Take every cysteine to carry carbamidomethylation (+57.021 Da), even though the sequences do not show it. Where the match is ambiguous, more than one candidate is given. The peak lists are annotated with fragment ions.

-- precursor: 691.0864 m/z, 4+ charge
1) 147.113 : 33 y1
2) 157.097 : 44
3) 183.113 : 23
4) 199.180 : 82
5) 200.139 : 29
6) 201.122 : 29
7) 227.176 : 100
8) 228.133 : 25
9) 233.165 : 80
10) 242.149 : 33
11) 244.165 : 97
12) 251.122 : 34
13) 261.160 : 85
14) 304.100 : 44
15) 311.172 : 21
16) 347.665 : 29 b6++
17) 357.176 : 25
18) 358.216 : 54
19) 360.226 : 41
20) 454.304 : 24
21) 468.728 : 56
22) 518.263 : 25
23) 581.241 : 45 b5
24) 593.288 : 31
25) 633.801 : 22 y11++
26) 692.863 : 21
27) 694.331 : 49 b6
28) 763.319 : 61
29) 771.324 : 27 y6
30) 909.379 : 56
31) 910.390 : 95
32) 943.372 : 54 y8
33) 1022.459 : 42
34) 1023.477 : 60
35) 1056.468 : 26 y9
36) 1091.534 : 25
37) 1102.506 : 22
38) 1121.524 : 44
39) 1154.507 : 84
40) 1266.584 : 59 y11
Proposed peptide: DGRDHIIQVVGSSMPLIGDHQDEDK, probability 0.90
PTMs: none | Molecular formula: C115H185N35O42S | Monoisotopic mass: 2760.3137 Da | Share of listed intensity explained: 19% | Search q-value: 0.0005 | Organism: Bos taurus

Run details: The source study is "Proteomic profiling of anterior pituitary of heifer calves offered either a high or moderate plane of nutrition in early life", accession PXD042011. Organism of origin: Bos taurus. Sample conditions: material: anterior pituitary; treatment: high plane of nutrition; time: 21 weeks of age. Protease for the digest: trypsin. How were the spectra acquired? On Q Exactive HF, using HCD.